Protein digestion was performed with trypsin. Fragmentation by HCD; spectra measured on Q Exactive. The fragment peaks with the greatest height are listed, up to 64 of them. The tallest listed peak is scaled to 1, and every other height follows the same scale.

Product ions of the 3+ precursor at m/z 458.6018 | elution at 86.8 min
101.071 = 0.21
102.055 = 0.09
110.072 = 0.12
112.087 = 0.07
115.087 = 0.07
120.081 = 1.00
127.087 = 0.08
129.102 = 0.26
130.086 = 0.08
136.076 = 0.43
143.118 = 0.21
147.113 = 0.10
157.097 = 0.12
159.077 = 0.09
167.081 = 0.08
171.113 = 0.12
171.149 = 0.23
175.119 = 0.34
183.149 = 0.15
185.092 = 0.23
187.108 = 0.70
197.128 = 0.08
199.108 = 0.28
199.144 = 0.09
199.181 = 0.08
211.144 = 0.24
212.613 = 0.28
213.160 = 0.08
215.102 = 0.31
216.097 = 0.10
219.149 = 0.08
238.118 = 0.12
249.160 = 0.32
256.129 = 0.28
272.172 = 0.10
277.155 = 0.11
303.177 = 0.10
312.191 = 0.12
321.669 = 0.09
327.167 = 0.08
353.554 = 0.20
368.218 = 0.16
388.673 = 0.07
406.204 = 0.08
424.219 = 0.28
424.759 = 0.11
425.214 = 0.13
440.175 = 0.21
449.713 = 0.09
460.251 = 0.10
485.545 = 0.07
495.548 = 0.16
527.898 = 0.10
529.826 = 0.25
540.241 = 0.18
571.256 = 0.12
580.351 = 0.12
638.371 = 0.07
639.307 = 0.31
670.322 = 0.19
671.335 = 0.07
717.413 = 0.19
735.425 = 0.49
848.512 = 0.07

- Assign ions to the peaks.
  110.072 immonium H, 112.087 immonium R-NH3, 175.119 y1, 187.108 a2, 215.102 b2, 272.172 y2, 312.191 internal TPL, 353.554 y9+++, 368.218 y6++, 424.759 y7++, 529.826 y9++, 580.351 y10++, 638.371 y5, 717.413 y6-H2O, 735.425 y6, 848.512 y7

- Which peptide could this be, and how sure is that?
  DVTPLLPTHKPR [almost certain]